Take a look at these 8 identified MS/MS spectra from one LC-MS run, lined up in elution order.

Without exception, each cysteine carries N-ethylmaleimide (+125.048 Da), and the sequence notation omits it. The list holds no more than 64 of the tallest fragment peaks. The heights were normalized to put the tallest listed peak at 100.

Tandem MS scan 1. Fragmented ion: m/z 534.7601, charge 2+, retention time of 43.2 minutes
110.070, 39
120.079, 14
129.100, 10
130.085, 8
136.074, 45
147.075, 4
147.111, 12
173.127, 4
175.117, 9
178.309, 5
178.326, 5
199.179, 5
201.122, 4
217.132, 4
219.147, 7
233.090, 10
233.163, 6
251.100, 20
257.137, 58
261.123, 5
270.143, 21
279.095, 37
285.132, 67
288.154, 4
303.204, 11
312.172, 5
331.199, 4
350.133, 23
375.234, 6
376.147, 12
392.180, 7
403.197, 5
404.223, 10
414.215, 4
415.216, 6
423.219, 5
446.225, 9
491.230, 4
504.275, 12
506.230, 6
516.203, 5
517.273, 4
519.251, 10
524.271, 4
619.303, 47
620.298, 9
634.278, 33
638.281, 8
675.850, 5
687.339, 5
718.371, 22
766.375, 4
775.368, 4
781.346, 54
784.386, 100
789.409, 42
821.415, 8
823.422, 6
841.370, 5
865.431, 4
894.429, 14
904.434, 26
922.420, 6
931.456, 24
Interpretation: HFPYTFEK
Reliability: 99%
Interpreted peaks:
110.070, 39 H immonium
120.079, 14 F immonium
129.100, 10 y1-18
130.085, 8 y1-17
136.074, 45 Y immonium
147.075, 4 ?
147.111, 12 y1
173.127, 4 ?
175.117, 9 ?
178.309, 5 ?
178.326, 5 ?
199.179, 5 ?
201.122, 4 ?
217.132, 4 ?
219.147, 7 ?
233.090, 10 ?
233.163, 6 ?
251.100, 20 ?
257.137, 58 a2
261.123, 5 int PY
270.143, 21 ?
279.095, 37 ?
285.132, 67 b2
288.154, 4 ?
303.204, 11 ?
312.172, 5 ?
331.199, 4 ?
350.133, 23 ?
375.234, 6 ?
376.147, 12 ?
392.180, 7 ?
403.197, 5 ?
404.223, 10 ?
414.215, 4 ?
415.216, 6 ?
423.219, 5 y3
446.225, 9 ?
491.230, 4 ?
504.275, 12 ?
506.230, 6 ?
516.203, 5 ?
517.273, 4 ?
519.251, 10 ?
524.271, 4 y4
619.303, 47 ?
620.298, 9 ?
634.278, 33 ?
638.281, 8 int PYTFE
675.850, 5 ?
687.339, 5 y5
718.371, 22 ?
766.375, 4 y6-18
775.368, 4 b6-18
781.346, 54 ?
784.386, 100 y6
789.409, 42 ?
821.415, 8 ?
823.422, 6 ?
841.370, 5 ?
865.431, 4 ?
894.429, 14 ?
904.434, 26 ?
922.420, 6 b7
931.456, 24 y7

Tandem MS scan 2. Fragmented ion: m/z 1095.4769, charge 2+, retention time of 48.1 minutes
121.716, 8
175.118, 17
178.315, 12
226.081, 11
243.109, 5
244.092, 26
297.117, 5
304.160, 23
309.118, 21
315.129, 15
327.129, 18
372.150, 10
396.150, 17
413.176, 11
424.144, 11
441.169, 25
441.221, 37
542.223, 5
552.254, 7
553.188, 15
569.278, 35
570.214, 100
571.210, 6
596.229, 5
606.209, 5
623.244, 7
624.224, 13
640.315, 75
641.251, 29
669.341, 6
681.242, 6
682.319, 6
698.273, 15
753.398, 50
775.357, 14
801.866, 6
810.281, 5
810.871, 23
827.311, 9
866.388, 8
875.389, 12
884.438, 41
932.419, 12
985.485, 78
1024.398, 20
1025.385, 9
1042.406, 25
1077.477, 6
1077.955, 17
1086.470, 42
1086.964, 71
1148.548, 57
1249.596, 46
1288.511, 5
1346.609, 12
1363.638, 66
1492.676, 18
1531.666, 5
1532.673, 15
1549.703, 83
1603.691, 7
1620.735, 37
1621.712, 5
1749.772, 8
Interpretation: (pyro)-QSQNEAGENTYTMLAQHER
Reliability: 99%
Interpreted peaks:
121.716, 8 ?
175.118, 17 y1
178.315, 12 ?
226.081, 11 int NE-18
243.109, 5 int QN
244.092, 26 int NE
297.117, 5 int NEA-18
304.160, 23 y2
309.118, 21 b3-18
315.129, 15 int NEA
327.129, 18 b3
372.150, 10 int QNE
396.150, 17 ?
413.176, 11 a4
424.144, 11 b4-17
441.169, 25 b4
441.221, 37 y3
542.223, 5 a5
552.254, 7 y4-17
553.188, 15 b5-17
569.278, 35 y4
570.214, 100 b5
571.210, 6 ?
596.229, 5 ?
606.209, 5 ?
623.244, 7 b6-18
624.224, 13 b6-17
640.315, 75 y5
641.251, 29 b6
669.341, 6 ?
681.242, 6 b7-17
682.319, 6 y11^2+
698.273, 15 b7
753.398, 50 y6
775.357, 14 y13^2+
801.866, 6 y14-18^2+
810.281, 5 b8-17
810.871, 23 y14^2+
827.311, 9 b8
866.388, 8 y15-18^2+
875.389, 12 y15^2+
884.438, 41 y7
932.419, 12 y16^2+
985.485, 78 y8
1024.398, 20 b10-18
1025.385, 9 b10-17
1042.406, 25 b10
1077.477, 6 ?
1077.955, 17 ?
1086.470, 42 p-18^2+
1086.964, 71 p-17^2+
1148.548, 57 y9
1249.596, 46 y10
1288.511, 5 b12-18
1346.609, 12 y11-17
1363.638, 66 y11
1492.676, 18 y12
1531.666, 5 ?
1532.673, 15 y13-17
1549.703, 83 y13
1603.691, 7 ?
1620.735, 37 y14
1621.712, 5 ?
1749.772, 8 ?

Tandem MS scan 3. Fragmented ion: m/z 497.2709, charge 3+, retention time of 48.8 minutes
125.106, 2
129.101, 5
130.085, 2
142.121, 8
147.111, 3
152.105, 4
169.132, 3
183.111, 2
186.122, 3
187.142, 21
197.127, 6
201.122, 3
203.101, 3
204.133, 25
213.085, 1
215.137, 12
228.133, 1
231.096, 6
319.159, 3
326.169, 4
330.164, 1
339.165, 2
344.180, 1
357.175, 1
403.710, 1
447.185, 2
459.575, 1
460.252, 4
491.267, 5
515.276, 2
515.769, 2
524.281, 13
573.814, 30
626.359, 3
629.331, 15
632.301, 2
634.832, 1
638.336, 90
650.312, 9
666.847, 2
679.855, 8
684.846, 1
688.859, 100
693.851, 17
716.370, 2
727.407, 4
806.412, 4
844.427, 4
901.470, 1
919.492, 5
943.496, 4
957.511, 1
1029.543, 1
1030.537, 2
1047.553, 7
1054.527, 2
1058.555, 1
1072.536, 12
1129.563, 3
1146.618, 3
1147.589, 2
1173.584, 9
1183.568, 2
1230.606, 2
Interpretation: LTEVQLRPSFDGK
Reliability: 99%
Interpreted peaks:
125.106, 2 ?
129.101, 5 y1-18
130.085, 2 y1-17
142.121, 8 ?
147.111, 3 y1
152.105, 4 ?
169.132, 3 ?
183.111, 2 ?
186.122, 3 y2-18
187.142, 21 a2
197.127, 6 b2-18
201.122, 3 ?
203.101, 3 int TE-28
204.133, 25 y2
213.085, 1 int TE-18
215.137, 12 b2
228.133, 1 int VQ
231.096, 6 int TE
319.159, 3 y3
326.169, 4 b3-18
330.164, 1 int TEV
339.165, 2 int EVQ-18
344.180, 1 b3
357.175, 1 int EVQ
403.710, 1 y7^2+
447.185, 2 int PSFD
459.575, 1 y12^3+
460.252, 4 y8^2+
491.267, 5 p-18^3+
515.276, 2 y9-18^2+
515.769, 2 y9-17^2+
524.281, 13 y9^2+
573.814, 30 y10^2+
626.359, 3 ?
629.331, 15 y11-18^2+
632.301, 2 y6-18
634.832, 1 b11-18^2+
638.336, 90 y11^2+
650.312, 9 y6
666.847, 2 ?
679.855, 8 y12-18^2+
684.846, 1 ?
688.859, 100 y12^2+
693.851, 17 ?
716.370, 2 ?
727.407, 4 ?
806.412, 4 y7
844.427, 4 ?
901.470, 1 ?
919.492, 5 y8
943.496, 4 ?
957.511, 1 ?
1029.543, 1 y9-18
1030.537, 2 ?
1047.553, 7 y9
1054.527, 2 ?
1058.555, 1 ?
1072.536, 12 ?
1129.563, 3 ?
1146.618, 3 y10
1147.589, 2 ?
1173.584, 9 ?
1183.568, 2 ?
1230.606, 2 ?

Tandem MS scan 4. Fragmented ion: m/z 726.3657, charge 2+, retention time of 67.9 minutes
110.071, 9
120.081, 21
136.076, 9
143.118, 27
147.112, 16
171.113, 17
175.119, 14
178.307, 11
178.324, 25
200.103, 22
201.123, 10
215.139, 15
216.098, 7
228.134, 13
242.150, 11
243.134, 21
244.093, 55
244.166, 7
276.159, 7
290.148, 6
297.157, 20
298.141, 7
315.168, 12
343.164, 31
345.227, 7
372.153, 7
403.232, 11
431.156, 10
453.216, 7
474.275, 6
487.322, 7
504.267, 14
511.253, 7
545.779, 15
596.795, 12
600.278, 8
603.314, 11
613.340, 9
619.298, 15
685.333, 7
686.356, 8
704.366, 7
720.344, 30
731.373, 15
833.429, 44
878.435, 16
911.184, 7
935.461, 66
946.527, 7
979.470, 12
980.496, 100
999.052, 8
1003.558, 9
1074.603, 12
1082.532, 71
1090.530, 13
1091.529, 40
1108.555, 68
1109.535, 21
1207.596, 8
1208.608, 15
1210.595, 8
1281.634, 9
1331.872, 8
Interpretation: GIAQFGFQEAIDR
Reliability: 99%
Interpreted peaks:
110.071, 9 ?
120.081, 21 F immonium
136.076, 9 ?
143.118, 27 a2
147.112, 16 ?
171.113, 17 b2
175.119, 14 y1
178.307, 11 ?
178.324, 25 ?
200.103, 22 ?
201.123, 10 ?
215.139, 15 ?
216.098, 7 ?
228.134, 13 ?
242.150, 11 b3
243.134, 21 ?
244.093, 55 ?
244.166, 7 ?
276.159, 7 ?
290.148, 6 y2
297.157, 20 ?
298.141, 7 ?
315.168, 12 ?
343.164, 31 ?
345.227, 7 ?
372.153, 7 ?
403.232, 11 y3
431.156, 10 ?
453.216, 7 ?
474.275, 6 y4
487.322, 7 ?
504.267, 14 ?
511.253, 7 ?
545.779, 15 ?
596.795, 12 y10-18^2+
600.278, 8 ?
603.314, 11 y5
613.340, 9 ?
619.298, 15 ?
685.333, 7 ?
686.356, 8 ?
704.366, 7 ?
720.344, 30 ?
731.373, 15 y6
833.429, 44 ?
878.435, 16 y7
911.184, 7 ?
935.461, 66 y8
946.527, 7 ?
979.470, 12 ?
980.496, 100 ?
999.052, 8 ?
1003.558, 9 ?
1074.603, 12 ?
1082.532, 71 y9
1090.530, 13 ?
1091.529, 40 ?
1108.555, 68 ?
1109.535, 21 ?
1207.596, 8 ?
1208.608, 15 ?
1210.595, 8 y10
1281.634, 9 y11
1331.872, 8 ?

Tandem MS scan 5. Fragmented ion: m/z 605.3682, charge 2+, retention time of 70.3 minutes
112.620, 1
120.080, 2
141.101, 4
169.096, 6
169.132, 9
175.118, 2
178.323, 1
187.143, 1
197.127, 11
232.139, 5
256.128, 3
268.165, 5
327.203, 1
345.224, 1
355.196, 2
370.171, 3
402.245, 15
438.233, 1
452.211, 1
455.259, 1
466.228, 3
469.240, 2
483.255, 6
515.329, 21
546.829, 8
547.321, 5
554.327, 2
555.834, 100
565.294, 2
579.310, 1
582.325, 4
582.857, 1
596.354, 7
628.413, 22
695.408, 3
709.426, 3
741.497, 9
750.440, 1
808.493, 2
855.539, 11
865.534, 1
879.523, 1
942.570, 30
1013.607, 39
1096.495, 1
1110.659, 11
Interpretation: VPASNLILGLGR
Reliability: 99%
Interpreted peaks:
112.620, 1 ?
120.080, 2 ?
141.101, 4 int PA-28
169.096, 6 int PA
169.132, 9 a2
175.118, 2 y1
178.323, 1 ?
187.143, 1 ?
197.127, 11 b2
232.139, 5 y2
256.128, 3 int PAS
268.165, 5 b3
327.203, 1 a4
345.224, 1 y3
355.196, 2 b4
370.171, 3 int PASN
402.245, 15 y4
438.233, 1 ?
452.211, 1 b5-17
455.259, 1 ?
466.228, 3 ?
469.240, 2 b5
483.255, 6 int PASNL
515.329, 21 y5
546.829, 8 y11-18^2+
547.321, 5 y11-17^2+
554.327, 2 a6
555.834, 100 y11^2+
565.294, 2 b6-17
579.310, 1 ?
582.325, 4 b6
582.857, 1 ?
596.354, 7 ?
628.413, 22 y6
695.408, 3 b7
709.426, 3 ?
741.497, 9 y7
750.440, 1 ?
808.493, 2 b8
855.539, 11 y8
865.534, 1 ?
879.523, 1 ?
942.570, 30 y9
1013.607, 39 y10
1096.495, 1 ?
1110.659, 11 y11

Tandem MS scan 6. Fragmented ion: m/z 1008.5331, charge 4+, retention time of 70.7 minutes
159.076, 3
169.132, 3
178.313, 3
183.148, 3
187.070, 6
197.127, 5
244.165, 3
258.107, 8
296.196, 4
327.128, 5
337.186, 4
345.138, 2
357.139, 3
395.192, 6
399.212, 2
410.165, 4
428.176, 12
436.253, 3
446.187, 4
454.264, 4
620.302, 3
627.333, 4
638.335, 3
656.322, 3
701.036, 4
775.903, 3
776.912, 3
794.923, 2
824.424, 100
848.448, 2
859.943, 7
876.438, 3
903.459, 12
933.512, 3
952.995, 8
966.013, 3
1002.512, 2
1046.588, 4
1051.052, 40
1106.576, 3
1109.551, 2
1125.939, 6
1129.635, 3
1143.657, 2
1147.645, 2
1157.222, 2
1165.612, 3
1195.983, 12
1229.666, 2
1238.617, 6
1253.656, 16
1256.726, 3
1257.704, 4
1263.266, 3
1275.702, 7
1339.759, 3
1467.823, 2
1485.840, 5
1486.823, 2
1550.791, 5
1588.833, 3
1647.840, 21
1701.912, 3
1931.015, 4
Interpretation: DAASTPIPAERPPSVVITQPVVSAPPAEPSLTQSQISHR
Reliability: 90%
Interpreted peaks:
159.076, 3 a2
169.132, 3 int PV-28
178.313, 3 ?
183.148, 3 ?
187.070, 6 b2
197.127, 5 int PV
244.165, 3 ?
258.107, 8 b3
296.196, 4 int PVV
327.128, 5 b4-18
337.186, 4 int APPA
345.138, 2 b4
357.139, 3 ?
395.192, 6 int PPAE
399.212, 2 y3
410.165, 4 ?
428.176, 12 b5-18
436.253, 3 ?
446.187, 4 b5
454.264, 4 int PVVSA
620.302, 3 ?
627.333, 4 y11^2+
638.335, 3 ?
656.322, 3 b7
701.036, 4 y20^3+
775.903, 3 y14^2+
776.912, 3 ?
794.923, 2 b16^2+
824.424, 100 b9
848.448, 2 ?
859.943, 7 y16^2+
876.438, 3 ?
903.459, 12 y17^2+
933.512, 3 ?
952.995, 8 y18^2+
966.013, 3 b19^2+
1002.512, 2 ?
1046.588, 4 ?
1051.052, 40 y20^2+
1106.576, 3 y21-17^2+
1109.551, 2 b11
1125.939, 6 y32^3+
1129.635, 3 ?
1143.657, 2 ?
1147.645, 2 ?
1157.222, 2 ?
1165.612, 3 y22^2+
1195.983, 12 y34^3+
1229.666, 2 y35^3+
1238.617, 6 ?
1253.656, 16 y11
1256.726, 3 ?
1257.704, 4 ?
1263.266, 3 ?
1275.702, 7 ?
1339.759, 3 ?
1467.823, 2 ?
1485.840, 5 ?
1486.823, 2 ?
1550.791, 5 y14
1588.833, 3 b16
1647.840, 21 y15
1701.912, 3 b17
1931.015, 4 b19

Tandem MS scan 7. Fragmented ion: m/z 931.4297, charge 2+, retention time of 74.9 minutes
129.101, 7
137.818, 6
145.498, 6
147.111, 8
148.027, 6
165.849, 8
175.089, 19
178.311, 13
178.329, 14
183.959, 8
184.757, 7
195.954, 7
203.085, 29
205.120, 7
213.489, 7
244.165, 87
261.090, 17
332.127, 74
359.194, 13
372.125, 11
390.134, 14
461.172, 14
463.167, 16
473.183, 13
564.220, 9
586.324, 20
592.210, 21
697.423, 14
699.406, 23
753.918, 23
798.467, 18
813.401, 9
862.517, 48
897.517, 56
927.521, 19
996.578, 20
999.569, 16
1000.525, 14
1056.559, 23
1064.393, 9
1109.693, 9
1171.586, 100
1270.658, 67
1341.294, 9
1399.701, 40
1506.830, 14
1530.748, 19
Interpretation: MAEMEVDEEVLNLDPK
Reliability: 99%
Interpreted peaks:
129.101, 7 y1-18
137.818, 6 ?
145.498, 6 ?
147.111, 8 y1
148.027, 6 ?
165.849, 8 ?
175.089, 19 a2
178.311, 13 ?
178.329, 14 ?
183.959, 8 ?
184.757, 7 ?
195.954, 7 ?
203.085, 29 b2
205.120, 7 ?
213.489, 7 ?
244.165, 87 y2
261.090, 17 int EM
332.127, 74 b3
359.194, 13 y3
372.125, 11 int EME-18
390.134, 14 int EME
461.172, 14 int AEME
463.167, 16 b4
473.183, 13 ?
564.220, 9 a5
586.324, 20 y5
592.210, 21 b5
697.423, 14 ?
699.406, 23 y6
753.918, 23 ?
798.467, 18 y7
813.401, 9 ?
862.517, 48 ?
897.517, 56 ?
927.521, 19 y8
996.578, 20 ?
999.569, 16 ?
1000.525, 14 ?
1056.559, 23 y9
1064.393, 9 b9
1109.693, 9 ?
1171.586, 100 y10
1270.658, 67 y11
1341.294, 9 ?
1399.701, 40 y12
1506.830, 14 ?
1530.748, 19 y13

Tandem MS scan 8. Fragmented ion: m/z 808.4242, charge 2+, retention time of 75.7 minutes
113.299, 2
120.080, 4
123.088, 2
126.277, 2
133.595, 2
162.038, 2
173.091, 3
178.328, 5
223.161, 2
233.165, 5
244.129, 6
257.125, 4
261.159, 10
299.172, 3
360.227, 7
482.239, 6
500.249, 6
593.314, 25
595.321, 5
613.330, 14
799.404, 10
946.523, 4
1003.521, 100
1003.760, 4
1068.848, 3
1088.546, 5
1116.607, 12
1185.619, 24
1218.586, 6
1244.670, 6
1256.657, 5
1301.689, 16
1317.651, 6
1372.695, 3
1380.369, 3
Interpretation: TAAAGQIPGFAELVDR
Reliability: 90%
Interpreted peaks:
113.299, 2 ?
120.080, 4 F immonium
123.088, 2 ?
126.277, 2 ?
133.595, 2 ?
162.038, 2 ?
173.091, 3 b2
178.328, 5 ?
223.161, 2 ?
233.165, 5 ?
244.129, 6 b3
257.125, 4 int AGQ
261.159, 10 ?
299.172, 3 int GQI
360.227, 7 ?
482.239, 6 b6-18
500.249, 6 b6
593.314, 25 ?
595.321, 5 b7-18
613.330, 14 b7
799.404, 10 ?
946.523, 4 ?
1003.521, 100 y9
1003.760, 4 ?
1068.848, 3 ?
1088.546, 5 ?
1116.607, 12 y10
1185.619, 24 ?
1218.586, 6 ?
1244.670, 6 y11
1256.657, 5 ?
1301.689, 16 y12
1317.651, 6 ?
1372.695, 3 y13
1380.369, 3 ?

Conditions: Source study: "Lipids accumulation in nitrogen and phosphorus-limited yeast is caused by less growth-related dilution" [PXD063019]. Species listed for the study: Yarrowia lipolytica and Rhodotorula toruloides. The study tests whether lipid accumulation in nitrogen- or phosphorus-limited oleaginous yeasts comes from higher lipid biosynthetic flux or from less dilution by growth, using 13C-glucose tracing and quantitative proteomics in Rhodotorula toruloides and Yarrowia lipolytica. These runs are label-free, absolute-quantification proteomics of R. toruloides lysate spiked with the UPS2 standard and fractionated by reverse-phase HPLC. The sample: strain: IFO0880; material: cells; method: label-free data-dependent acquisition, Orbitrap Fusion Lumos. Proteolytic enzyme: trypsin. Note that fragmentation was by HCD.